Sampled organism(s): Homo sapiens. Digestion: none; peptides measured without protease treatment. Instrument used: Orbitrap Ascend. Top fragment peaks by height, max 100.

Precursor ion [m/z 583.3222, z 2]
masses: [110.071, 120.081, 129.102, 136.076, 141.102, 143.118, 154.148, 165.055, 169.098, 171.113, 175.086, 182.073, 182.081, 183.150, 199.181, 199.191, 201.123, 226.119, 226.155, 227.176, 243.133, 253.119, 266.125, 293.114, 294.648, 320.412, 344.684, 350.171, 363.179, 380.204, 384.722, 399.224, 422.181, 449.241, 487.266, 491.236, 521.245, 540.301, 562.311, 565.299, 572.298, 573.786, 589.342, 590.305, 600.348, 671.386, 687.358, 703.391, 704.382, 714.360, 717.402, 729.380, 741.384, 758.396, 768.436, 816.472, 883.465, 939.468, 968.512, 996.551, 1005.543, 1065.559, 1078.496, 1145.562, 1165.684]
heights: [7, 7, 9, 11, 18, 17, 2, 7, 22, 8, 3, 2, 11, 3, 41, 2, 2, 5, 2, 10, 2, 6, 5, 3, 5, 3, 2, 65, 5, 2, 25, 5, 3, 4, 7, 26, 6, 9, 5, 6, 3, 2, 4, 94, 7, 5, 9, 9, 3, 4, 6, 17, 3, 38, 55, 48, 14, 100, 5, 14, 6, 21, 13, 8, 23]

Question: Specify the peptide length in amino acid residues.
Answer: 10 residues long.

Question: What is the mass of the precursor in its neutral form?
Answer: Neutral mass: 1164.630 Da; formula: (m/z − 1.00728) × 2.

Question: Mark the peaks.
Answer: 182.081 y1 +Y, 253.119 y2 +A, 350.171 y3 +P, 449.241 y4 +V, 714.360 y6 +HQ, 939.468 y8 +PQ, 227.176 b2 +LL, 589.342 b5 +PQH, 717.402 b6 +Q, 816.472 b7 +V, 199.181 a2, 363.179 internal PQH, 491.236 internal PQHQ, 590.305 internal PQHQV, 687.358 internal PQHQVP, 110.071 imm H, 136.076 imm Y

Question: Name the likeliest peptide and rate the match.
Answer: LLPQHQVPAY
P(correct): 99%
Likely co-fragmented peptide: AVLDPALSPQR/2 at m/z 583.83, with 171.113 b2, 399.224 b4, 487.266 y4, 600.348 y5, 671.386 y6, 768.436 y7, 883.465 y8, 996.551 y9